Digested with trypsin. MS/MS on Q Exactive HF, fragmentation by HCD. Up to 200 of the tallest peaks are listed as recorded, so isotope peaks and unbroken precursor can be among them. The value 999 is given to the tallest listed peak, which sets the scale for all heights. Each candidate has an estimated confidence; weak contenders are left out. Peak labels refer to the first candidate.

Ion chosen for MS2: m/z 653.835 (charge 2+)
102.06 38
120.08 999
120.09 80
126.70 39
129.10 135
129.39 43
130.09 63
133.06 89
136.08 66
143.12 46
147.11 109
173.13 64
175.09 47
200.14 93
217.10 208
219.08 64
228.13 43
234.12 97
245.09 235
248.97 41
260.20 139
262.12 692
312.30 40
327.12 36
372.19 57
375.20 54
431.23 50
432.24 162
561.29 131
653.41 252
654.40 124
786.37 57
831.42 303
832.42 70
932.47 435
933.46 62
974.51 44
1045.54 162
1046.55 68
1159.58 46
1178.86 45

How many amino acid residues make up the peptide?
A total of 12 residues.

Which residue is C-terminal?
Lysine, K.

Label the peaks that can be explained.
Imm-E at 102.06; Imm-F at 120.08; y1-H2O at 129.10; y1-NH3 at 130.09; y1 at 147.11; internal NL-CO at 200.14; internal NL at 228.13; a2 at 234.12; b2-NH3 at 245.09; y2 at 260.20; b2 at 262.12; internal TGNV at 372.19; b3 at 375.20; y4 at 432.24; y5 at 561.29; y8 at 831.42; y8 iso1 at 832.42; y9 at 932.47; y10 at 1045.54; y10 iso1 at 1046.55; y11 at 1159.58

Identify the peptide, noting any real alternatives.
FNLTGNVEGDIK [0.99]

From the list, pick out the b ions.
b2 and b3.

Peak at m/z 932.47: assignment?
m/z 932.47 is identified as y9, representing the last 9 residues (TGNVEGDIK), charge 1+.

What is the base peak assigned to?
The peak at m/z 120.08 is Imm-F: the immonium ion of phenylalanine.